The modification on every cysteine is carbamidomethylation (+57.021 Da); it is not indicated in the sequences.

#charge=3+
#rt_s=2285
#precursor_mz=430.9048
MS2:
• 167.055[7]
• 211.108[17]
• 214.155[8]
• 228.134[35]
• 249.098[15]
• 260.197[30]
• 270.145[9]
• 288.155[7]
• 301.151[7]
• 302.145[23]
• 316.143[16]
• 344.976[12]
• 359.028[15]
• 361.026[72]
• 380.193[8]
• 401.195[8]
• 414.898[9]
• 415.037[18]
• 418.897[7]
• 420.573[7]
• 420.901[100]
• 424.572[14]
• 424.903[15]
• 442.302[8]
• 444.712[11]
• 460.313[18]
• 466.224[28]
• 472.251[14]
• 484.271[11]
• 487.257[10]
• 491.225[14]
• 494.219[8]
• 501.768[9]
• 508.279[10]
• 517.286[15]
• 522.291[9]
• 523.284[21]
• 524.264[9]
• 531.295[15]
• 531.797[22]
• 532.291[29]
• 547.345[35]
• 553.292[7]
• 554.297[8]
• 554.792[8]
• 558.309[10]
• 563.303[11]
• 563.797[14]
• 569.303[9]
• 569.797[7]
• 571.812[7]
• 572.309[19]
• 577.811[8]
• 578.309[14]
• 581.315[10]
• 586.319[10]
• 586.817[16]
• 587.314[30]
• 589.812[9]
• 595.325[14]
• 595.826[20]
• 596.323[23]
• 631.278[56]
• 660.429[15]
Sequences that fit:
1. VQIEHISSLIK plus an aluminium ion in place of three protons (+23.958 Da), site not determined: highly likely, 90%
Protein match: 26S proteasome non-ATPase regulatory subunit 11 (PSMD11, O00231); Position in protein: 345-355; Measured neutral mass: 1289.693 Da
Matched peaks: 631.278: b5; 228.134: b2; 547.345: y5; 587.314: y10-H2O 2+; 260.197: y2; 532.291: y9 2+; 466.224: a4; 596.323: y10 2+; 523.284: y9-H2O 2+; 460.313: y4; 211.108: b2-NH3; 316.143: b5 2+; 424.903: precursor-H2O 3+; 660.429: y6; 563.797: b10-H2O 2+; 270.145: int ISS-H2O; 442.302: y4-H2O; 494.219: b4; 288.155: int ISS

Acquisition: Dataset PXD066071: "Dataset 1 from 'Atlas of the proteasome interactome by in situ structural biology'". Taxon: Homo sapiens. Sample details: treatment: in situ SDA crosslinking with UV; fraction: SEC fraction 10. Enzyme used for proteolysis: trypsin. What were the spectra measured on? Orbitrap Eclipse.